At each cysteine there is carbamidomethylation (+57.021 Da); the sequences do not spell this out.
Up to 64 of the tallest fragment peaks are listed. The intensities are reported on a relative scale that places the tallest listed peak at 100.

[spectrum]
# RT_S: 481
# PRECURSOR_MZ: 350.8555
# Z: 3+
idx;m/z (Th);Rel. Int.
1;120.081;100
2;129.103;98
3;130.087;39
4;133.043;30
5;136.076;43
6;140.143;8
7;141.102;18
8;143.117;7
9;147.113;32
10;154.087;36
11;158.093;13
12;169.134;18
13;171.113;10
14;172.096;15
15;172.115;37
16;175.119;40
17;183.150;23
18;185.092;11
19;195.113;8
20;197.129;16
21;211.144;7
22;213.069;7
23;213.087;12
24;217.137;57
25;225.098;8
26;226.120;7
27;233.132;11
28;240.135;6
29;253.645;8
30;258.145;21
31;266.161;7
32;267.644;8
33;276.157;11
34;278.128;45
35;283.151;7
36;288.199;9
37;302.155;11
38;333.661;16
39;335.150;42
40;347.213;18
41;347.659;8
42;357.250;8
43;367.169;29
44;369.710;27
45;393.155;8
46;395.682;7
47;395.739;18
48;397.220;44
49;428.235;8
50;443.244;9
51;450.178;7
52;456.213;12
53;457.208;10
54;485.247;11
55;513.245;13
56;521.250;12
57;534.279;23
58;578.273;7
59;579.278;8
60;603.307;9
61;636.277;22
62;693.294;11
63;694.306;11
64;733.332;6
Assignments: y1 +K at 147.113; y3 +PI at 357.250; b3 +[+26.0157]-RVD at 397.220; b4 +H at 534.279; b4²⁺ at 267.644; b5 +C at 694.306; b5²⁺ at 347.659; y1-H2O at 129.103; y1-NH3 at 130.087; Imm-C(cam) at 133.043
Putative peptide: [+26.0157]-RVDHCPIK
Est. probability: 30%
Close rivals: something else (confidence 70%)
Precursor neutral mass: 1049.545 Da

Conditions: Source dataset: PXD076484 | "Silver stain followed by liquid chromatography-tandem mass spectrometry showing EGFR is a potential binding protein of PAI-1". In terms of species, the sample is from Homo sapiens. The study sought proteins binding plasminogen activator inhibitor-1 (PAI-1, SERPINE1) in human pancreatic ductal adenocarcinoma cells. Flag-tagged PAI-1 was immunoprecipitated from Panc-1 cells, separated by gel with silver staining, and analysed by LC-MS/MS; EGFR emerged as a candidate binding partner. Sample details: strain: Panc-1; material: pancreatic ductal adenocarcinoma cells; treatment: pull-down with bait Flag-PAI-1; extract: anti-Flag immunoprecipitate. Digestion was done with trypsin. Instrument used: Q Exactive Plus. Fragmentation used: HCD.